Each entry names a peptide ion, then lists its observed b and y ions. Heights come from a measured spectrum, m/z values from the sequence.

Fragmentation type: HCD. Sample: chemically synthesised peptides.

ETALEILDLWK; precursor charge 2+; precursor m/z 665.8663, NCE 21
	916.514  100 [y7]
	787.471  91 [y6]
	674.387  66 [y5]
	561.303  40 [y4]
	657.345  31 [b6]
	1100.635  29 [y9]
	1029.598  27 [y8]
	415.219  23 [b4]
	147.113  20 [y1]
	231.098  18 [b2]
	302.135  16 [b3]
	544.261  16 [b5]
	333.192  14 [y2]
	550.821  13 [y9++]
	770.429  11 [b7]
	515.303  10 [y8++]

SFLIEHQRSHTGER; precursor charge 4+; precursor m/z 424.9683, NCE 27
	488.255  100 [y12+++]
	618.795  62 [y10++]
	450.560  39 [y11+++]
	554.274  28 [y9++]
	675.337  20 [y11++]
	235.108  14 [b2]
	537.278  14 [y13+++]
	369.852  13 [y9+++]
	412.866  12 [y10+++]
	485.744  12 [y8++]
	175.119  6 [y1]
	462.231  5 [y4]
	361.183  4 [y3]
	446.230  4 [b11+++]
	421.715  3 [y7++]
	348.192  2 [b3]
	599.290  1 [y5]
	686.322  1 [y6]
	412.548  1 [b10+++]
	300.148  1 [y5++]
	731.879  1 [y12++]
	231.619  1 [y4++]
	366.861  1 [b9+++]

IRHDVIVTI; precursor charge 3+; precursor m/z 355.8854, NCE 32
	621.347  100 [b5]
	522.278  87 [b4]
	734.431  52 [b6]
	261.643  41 [b4++]
	132.102  39 [y1]
	311.177  32 [b5++]
	833.499  7 [b7]
	270.192  5 [b2]
	233.150  5 [y2]
	367.719  4 [b6++]
	407.251  4 [b3]

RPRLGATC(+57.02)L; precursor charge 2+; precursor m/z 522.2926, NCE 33
	887.477  100 [y8]
	292.133  70 [y2]
	456.745  62 [b8++]
	376.730  23 [b7++]
	132.102  22 [y1]
	254.161  19 [b2]
	790.424  16 [y7]
	393.180  11 [y3]
	444.242  9 [y8++]
	410.262  6 [b3]
	326.206  6 [b6++]
	521.239  4 [y5]
	290.688  3 [b5++]

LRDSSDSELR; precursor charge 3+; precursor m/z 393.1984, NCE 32
	175.119  100 [y1]
	288.203  85 [y2]
	504.278  56 [y4]
	417.246  26 [y3]
	674.310  26 [b6]
	619.305  25 [y5]
	502.238  25 [b9++]
	472.251  23 [b4]
	385.219  21 [b3]
	559.283  18 [b5]

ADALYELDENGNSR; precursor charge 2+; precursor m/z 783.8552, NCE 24
	1196.518  100 [y10]
	1033.454  99 [y9]
	258.108  87 [b3]
	791.328  80 [y7]
	904.412  78 [y8]
	371.193  48 [b4]
	534.256  28 [b5]
	676.301  26 [y6]
	663.298  26 [b6]
	547.258  23 [y5]
	433.215  15 [y4]
	598.763  15 [y10++]
	776.383  13 [b7]
	655.305  10 [y11++]
	262.151  7 [y2]
	1309.602  7 [y11]
	187.071  6 [b2]
	891.409  5 [b8]
	690.823  4 [y12++]
	376.194  3 [y3]
	175.119  3 [y1]
	1020.452  3 [b9]
	1380.639  2 [y12]
	1134.495  1 [b10]
	1191.516  1 [b11]
	517.231  1 [y9++]
	1305.559  1 [b12]
	452.710  1 [y8++]
	1392.591  1 [b13]

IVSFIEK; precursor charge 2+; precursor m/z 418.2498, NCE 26
	623.340  100 [y5]
	722.408  42 [y6]
	213.160  26 [b2]
	147.113  25 [y1]
	389.239  10 [y3]
	276.155  7 [y2]

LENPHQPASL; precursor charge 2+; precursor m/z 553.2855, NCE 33
	219.134  100 [y2]
	243.134  100 [b2]
	719.347  73 [b6]
	132.102  56 [y1]
	652.341  39 [y6]
	749.394  36 [y7]
	887.437  31 [b8]
	387.224  29 [y4]
	591.289  27 [b5]
	357.177  19 [b3]
	863.437  19 [y8]
	360.177  18 [b6++]
	974.469  16 [b9]
	515.282  13 [y5]
	992.480  13 [y9]
	110.071  12 [imm. H]
	816.400  8 [b7]
	290.171  5 [y3]
	408.704  4 [b7++]
	444.222  3 [b8++]
	454.230  2 [b4]

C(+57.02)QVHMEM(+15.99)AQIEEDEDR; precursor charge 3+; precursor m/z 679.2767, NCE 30
	792.301  100 [y6]
	905.385  71 [y7]
	466.675  70 [b7++]
	663.258  37 [y5]
	502.193  28 [b8++]
	566.223  25 [b9++]
	534.215  20 [y4]
	932.342  19 [b7]
	175.119  18 [y1]
	1003.379  17 [b8]
	1131.438  17 [b9]
	785.307  15 [b6]
	393.157  14 [b6++]
	419.188  14 [y3]
	289.096  12 [b2]
	525.224  11 [b4]
	290.146  10 [y2]
	1104.480  9 [y9]
	656.264  8 [b5]
	1033.443  7 [y8]
	388.165  4 [b3]
	622.765  4 [b10++]
	1244.522  3 [b10]
	267.611  2 [y4++]

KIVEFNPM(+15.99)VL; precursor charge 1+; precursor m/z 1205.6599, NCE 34
	475.258  100 [y4]
	731.409  69 [b6]
	617.366  52 [b5]
	470.297  17 [b4]
	341.255  13 [b3]
	1074.565  10 [b9]
	828.461  9 [b7]
	378.206  9 [y3]
	975.497  9 [b8]
	242.186  4 [b2]
	231.170  2 [y2]
	736.370  1 [y6]

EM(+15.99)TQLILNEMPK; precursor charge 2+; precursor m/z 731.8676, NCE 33
	244.166  100 [y2]
	844.460  24 [y7]
	957.544  19 [y8]
	375.206  17 [y3]
	147.113  17 [y1]
	1186.650  15 [y10]
	618.292  13 [y5]
	277.085  11 [b2]
	845.444  9 [b7]
	1085.602  7 [y9]
	378.133  4 [b3]
	959.487  3 [b8]